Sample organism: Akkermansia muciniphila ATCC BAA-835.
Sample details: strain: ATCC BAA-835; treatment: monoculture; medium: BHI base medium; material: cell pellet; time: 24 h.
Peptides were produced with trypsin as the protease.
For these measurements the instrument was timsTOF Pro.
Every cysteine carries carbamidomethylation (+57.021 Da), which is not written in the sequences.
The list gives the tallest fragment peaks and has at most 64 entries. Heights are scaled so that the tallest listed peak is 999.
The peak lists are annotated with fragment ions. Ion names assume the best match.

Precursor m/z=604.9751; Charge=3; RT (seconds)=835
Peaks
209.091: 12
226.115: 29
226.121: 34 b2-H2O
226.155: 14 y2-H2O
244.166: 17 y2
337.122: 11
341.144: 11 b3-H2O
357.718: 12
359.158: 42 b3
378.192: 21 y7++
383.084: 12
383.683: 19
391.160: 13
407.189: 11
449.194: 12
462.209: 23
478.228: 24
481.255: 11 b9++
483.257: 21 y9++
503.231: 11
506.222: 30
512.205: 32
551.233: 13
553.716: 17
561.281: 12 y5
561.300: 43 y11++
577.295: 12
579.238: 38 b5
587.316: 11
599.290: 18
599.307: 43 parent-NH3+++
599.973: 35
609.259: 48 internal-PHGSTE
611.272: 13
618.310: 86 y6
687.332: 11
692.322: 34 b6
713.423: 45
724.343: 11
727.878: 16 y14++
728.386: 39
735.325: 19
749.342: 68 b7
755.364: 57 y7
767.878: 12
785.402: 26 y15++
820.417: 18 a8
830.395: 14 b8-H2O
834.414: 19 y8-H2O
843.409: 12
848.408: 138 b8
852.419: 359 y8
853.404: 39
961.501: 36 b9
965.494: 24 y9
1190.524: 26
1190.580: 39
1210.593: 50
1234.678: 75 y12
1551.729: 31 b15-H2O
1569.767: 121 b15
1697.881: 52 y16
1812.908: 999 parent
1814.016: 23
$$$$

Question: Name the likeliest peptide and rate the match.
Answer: DKDGYLGVIPHGSTEPK (99%)

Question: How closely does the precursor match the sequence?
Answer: Using the theoretical m/z of 604.9757, one obtains an error of -1.1 ppm.